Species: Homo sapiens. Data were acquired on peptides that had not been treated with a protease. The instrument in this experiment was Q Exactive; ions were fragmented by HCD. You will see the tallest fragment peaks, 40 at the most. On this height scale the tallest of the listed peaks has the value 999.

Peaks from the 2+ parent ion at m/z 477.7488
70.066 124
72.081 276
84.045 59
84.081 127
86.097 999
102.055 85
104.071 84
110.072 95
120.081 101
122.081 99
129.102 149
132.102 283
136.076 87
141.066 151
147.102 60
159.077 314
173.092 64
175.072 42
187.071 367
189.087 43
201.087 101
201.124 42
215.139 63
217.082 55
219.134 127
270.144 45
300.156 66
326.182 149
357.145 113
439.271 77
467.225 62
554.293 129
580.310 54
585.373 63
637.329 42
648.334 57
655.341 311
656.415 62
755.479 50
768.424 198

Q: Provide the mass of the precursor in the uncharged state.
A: Mass (neutral) 953.483 Da, computed as (m/z − 1.00728) × 2.

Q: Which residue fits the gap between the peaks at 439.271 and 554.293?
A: The gap amounts to 115.022; the matching residue is aspartate (D) at residue mass 115.027.

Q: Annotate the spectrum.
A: y_1+ (132.10), y_3+ (326.18), y_4+ (439.27), y_5+ (554.29), y_6+ (655.34), y_7+ (768.42), b_2+ (187.07), b_3+ (300.16), y_6-H2O+ (637.33), a_2+ (159.08), TD-CO internal (189.09), LT internal (215.14), TD internal (217.08), TDLH internal (467.23), immonium E-H2O (84.05), immonium L/I (86.10), immonium E (102.06), immonium H (110.07)

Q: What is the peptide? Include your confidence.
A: GELTDLHGL - secure

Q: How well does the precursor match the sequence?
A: We calculate m/z 477.7482, so the error is +1.3 ppm.